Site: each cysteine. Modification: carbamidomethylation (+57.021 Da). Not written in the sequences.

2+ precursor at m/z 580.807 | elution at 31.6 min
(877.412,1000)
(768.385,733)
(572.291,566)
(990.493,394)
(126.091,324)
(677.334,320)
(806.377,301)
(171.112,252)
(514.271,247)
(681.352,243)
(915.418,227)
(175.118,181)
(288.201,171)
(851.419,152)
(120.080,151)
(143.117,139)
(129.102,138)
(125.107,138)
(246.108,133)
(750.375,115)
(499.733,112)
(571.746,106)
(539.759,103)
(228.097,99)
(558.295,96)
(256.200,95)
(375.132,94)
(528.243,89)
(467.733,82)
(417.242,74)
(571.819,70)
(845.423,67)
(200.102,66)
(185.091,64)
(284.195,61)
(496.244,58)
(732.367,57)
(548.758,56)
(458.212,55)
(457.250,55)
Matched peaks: 175.118 (y(1)); 457.250 (y(4)); 514.271 (y(5)); 677.334 (y(6)); 806.377 (y(7)); 877.412 (y(8)); 990.493 (y(9)); 171.112 (b(1)); 284.195 (b(2)); 143.117 (a(1)); 256.200 (a(2)); 572.291 (p-NH3++)
Best hit: (ac)-KLAEYGPQGR [0.99]
Modifications: acetylation on the N-terminus | Formula: C51H81N15O16 | Intensity explained: 48% | Source protein: Calcium-activated chloride channel regulator 1 (CLCA1, A8K7I4) | Observed mass: 1159.599 Da | Order taken from the database: P7-G9

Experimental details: The sample was taken from Homo sapiens. Proteins were subjected to digestion with trypsin. The spectra were recorded with HCD fragmentation.